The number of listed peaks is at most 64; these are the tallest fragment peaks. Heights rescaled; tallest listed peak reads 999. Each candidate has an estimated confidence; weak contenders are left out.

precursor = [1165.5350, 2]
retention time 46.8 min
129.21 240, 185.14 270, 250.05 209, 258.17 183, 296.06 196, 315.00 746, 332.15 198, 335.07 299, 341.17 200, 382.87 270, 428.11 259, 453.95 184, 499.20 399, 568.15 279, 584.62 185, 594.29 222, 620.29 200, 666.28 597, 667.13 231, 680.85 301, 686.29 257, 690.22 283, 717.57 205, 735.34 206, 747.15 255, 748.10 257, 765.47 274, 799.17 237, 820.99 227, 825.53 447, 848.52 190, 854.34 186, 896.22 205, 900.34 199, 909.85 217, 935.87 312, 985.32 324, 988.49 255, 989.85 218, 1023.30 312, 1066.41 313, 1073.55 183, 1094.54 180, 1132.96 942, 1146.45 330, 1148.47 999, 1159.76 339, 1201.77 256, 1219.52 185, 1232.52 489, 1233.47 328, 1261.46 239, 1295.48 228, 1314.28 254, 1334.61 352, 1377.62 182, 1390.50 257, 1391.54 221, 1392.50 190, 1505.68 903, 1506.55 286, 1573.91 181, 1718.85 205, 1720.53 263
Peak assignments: 129.21 -> y_1-H2O; 315.00 -> b_3; 335.07 -> y_3; 428.11 -> b_4; 499.20 -> b_5; 594.29 -> b_6-H2O; 686.29 -> y_6; 825.53 -> b_8; 1232.52 -> y_11; 1233.47 -> y_11 isotope; 1390.50 -> y_13; 1391.54 -> y_13 isotope; 1505.68 -> y_14; 1506.55 -> y_14 isotope; 1718.85 -> y_16
Putative peptide: GEQIALNVDGTSNDETSTYSTK
Match confidence: 90%
Chemical formula: C95H152N26O42; Theoretical neutral mass: 2329.0557 Da; Protein: MGC78924 protein (polr3e.L, Q6IP64); Measured neutral mass: 2329.055 Da; Residues the ladder does not order: G1-Q3, N7-V8, G10-T11, S12-T16, S17-Y19, S20-K22

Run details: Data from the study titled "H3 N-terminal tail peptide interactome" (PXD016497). Species: Xenopus laevis. Experimental condition: material: egg extract; extract: biotinylated H3.3 N-terminal tail peptide pull-down, streptavidin beads. Digestion protease: trypsin. These are HCD spectra acquired on Orbitrap Fusion. Low-resolution MS/MS; allow 0.5 m/z on fragment masses.